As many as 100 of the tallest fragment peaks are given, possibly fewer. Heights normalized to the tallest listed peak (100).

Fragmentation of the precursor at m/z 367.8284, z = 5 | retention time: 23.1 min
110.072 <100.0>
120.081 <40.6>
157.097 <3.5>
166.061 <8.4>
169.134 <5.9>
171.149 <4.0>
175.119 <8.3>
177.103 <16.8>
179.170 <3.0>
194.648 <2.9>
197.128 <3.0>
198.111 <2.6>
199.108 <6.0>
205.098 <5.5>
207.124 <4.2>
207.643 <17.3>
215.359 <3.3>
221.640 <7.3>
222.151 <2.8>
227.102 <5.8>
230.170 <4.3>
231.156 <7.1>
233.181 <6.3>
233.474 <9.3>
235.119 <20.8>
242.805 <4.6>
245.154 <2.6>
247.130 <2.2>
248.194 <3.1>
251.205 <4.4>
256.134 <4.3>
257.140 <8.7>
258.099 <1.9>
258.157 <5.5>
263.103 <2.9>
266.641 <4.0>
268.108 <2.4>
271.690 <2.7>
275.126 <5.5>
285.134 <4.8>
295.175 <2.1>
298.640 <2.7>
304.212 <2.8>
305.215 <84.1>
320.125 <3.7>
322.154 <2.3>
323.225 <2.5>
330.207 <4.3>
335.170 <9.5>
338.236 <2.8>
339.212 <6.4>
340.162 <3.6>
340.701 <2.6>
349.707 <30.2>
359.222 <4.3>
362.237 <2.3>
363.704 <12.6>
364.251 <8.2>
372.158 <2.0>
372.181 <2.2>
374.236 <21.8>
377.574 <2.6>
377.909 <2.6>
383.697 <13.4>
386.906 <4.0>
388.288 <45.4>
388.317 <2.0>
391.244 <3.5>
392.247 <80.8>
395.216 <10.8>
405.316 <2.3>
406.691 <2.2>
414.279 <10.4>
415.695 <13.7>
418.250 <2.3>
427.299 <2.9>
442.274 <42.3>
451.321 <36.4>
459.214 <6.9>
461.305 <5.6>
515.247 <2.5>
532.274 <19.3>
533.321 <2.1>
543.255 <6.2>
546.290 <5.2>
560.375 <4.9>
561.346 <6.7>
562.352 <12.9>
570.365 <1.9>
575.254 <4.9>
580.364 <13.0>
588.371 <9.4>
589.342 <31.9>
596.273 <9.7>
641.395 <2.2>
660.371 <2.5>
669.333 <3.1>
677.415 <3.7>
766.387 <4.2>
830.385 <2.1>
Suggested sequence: (tmtpro)-HFHK(tmtpro)PEK(tmtpro), strong, 95%
Modified residues: a TMTpro tag on the N-terminus, a TMTpro tag on K4 and a TMTpro tag on K7
Calculated monoisotopic mass: 1834.1035 Da
Error: +1.1 ppm
Intensity explained: 42%
Observed mass: 1834.106 Da
Stretches of unproven order: none
Fragment matches: 451.32 y1, 580.36 y2, 677.42 y3, 339.21 y3^2, 442.27 b1, 221.64 b1^2, 589.34 b2, 295.18 b2^2, 363.70 b3^2, 242.81 b3^3, 386.91 b4^3, 562.35 y2-18, 330.21 y3-18^2, 414.28 a1, 561.35 a2, 110.07 imm(H), 120.08 imm(F), 305.22 intact tag

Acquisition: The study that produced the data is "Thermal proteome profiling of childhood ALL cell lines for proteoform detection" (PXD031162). Species: Homo sapiens. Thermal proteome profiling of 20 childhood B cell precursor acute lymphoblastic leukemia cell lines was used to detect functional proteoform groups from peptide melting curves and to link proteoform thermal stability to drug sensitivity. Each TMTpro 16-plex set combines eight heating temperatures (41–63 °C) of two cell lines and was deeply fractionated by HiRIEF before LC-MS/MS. Conditions of this sample: material: cells; health: childhood B cell precursor acute lymphoblastic leukemia; extract: soluble protein after heat treatment; fraction: 55. Protein cleavage by trypsin. Setup: Q Exactive HF, HCD.